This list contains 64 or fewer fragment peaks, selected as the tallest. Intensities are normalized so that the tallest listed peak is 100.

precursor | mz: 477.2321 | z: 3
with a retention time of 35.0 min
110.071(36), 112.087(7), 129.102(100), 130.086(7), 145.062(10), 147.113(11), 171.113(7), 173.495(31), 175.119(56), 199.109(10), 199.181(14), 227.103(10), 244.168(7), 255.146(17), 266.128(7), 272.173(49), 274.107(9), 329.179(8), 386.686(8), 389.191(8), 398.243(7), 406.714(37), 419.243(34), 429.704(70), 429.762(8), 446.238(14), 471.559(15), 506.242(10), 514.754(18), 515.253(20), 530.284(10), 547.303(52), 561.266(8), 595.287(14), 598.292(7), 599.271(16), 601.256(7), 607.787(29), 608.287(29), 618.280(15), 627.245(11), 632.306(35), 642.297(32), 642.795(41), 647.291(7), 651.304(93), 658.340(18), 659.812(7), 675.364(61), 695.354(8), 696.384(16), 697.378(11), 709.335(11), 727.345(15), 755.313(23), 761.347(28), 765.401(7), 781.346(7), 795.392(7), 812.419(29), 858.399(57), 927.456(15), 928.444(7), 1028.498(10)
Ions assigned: 175.119 y1, 272.173 y2, 419.243 y3, 547.303 y4, 675.364 y5, 812.419 y6, 406.714 y6++, 927.456 y7, 1028.498 y8, 514.754 y8++, 607.787 y10++, 651.304 y11++, 618.280 b6, 658.340 y5-NH3, 795.392 y6-NH3, 506.242 y8-NH3++, 599.271 y10-NH3++, 642.297 y11-H2O++, 642.795 y11-NH3++, 199.109 b2-NH3, 255.146 b3-H2O, 601.256 b6-NH3, 471.559 prec-NH3+++, 145.062 int(SG), 266.128 int(HQ), 274.107 int(SGE), 110.071 imm(H), 112.087 imm(R-NH3), 515.253 y8++ 13C, 608.287 y10++ 13C
Likeliest peptide: KSGETDHQQFPR - almost certain, 99%
Mods: none; Precursor error: -0.1 ppm; Cleavages seen: 10 of 11; Protein's organism: Homo sapiens; Precursor neutral mass: 1428.674 Da

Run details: This one is from Homo sapiens. Experimental condition: material: immortalized podocytes, streptavidin pulldown; treatment: BioID bait Rac1; genotype: wild type. Cleavage enzyme: trypsin. The measurements were made on Orbitrap Fusion.